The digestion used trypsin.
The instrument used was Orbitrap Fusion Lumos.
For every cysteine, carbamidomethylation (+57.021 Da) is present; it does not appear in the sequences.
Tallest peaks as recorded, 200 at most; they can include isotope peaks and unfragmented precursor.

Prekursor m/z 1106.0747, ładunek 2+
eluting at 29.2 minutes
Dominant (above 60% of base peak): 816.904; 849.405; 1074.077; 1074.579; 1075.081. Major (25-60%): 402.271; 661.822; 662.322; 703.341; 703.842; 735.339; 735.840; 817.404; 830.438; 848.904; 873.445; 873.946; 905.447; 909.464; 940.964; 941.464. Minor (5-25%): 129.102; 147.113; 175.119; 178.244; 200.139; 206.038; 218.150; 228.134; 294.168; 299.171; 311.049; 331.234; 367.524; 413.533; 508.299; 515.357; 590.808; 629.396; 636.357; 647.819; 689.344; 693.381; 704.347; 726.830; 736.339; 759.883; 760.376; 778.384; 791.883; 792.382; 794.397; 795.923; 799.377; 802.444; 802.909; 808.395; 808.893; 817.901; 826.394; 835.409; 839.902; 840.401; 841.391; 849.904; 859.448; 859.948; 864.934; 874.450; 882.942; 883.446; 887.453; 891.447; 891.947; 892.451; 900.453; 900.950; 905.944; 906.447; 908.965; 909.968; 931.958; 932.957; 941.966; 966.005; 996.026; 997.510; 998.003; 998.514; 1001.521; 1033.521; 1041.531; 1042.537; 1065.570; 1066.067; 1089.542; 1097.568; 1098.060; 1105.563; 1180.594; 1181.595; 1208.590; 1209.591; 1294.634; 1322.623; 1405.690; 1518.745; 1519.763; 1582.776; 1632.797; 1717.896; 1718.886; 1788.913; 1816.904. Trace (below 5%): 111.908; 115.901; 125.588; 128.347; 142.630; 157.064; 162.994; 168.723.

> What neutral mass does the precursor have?
Applying (m/z − 1.00728) × 2 yields 2210.135 Da.

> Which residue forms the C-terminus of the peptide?
It is lysine (K).

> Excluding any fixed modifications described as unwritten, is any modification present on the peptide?
Yes. To report: oxidation on M13.

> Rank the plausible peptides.
RHTLQGHGSSFNM(+15.99)INIALAK (99%)

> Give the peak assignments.
129.102,y1-H2O
147.113,y1
200.139,y2-H2O
218.150,y2
228.134,internal IN
294.168,b2
299.171,internal LQG
331.234,y3
402.271,y4
508.299,b4
515.357,y5
629.396,y6
636.357,b5
661.822,b12++
662.322,b12++ 13C
693.381,b6
726.830,b13-NH3++
735.339,b13++
735.840,b13++ 13C
736.339,b13++ 13C2
759.883,y14++
791.883,b14++
792.382,b14++ 13C
802.444,a7
830.438,b7
839.902,b15-H2O++
840.401,b15-NH3++
848.904,b15++
849.405,b15++ 13C
849.904,b15++ 13C2
887.453,b8
900.453,y17-NH3++
900.950,y17-NH3++ 13C
905.447,b16++
905.944,b16++ 13C
906.447,b16++ 13C2
908.965,y17++
909.464,y17++ 13C
909.968,y17++ 13C2
931.958,b17-H2O++
940.964,b17++
941.464,b17++ 13C
941.966,b17++ 13C2
997.510,b18++
998.003,b18++ 13C
1074.077,prec-CH4SO++
1074.579,prec-CH4SO++ 13C
1075.081,prec-CH4SO++ 13C2
1097.568,prec-NH3++
1098.060,prec-NH3++ 13C
1180.594,a11
1181.595,a11 13C
1208.590,b11
1209.591,b11 13C
1294.634,a12
1322.623,b12
1582.776,b14
1632.797,b15-CH4SO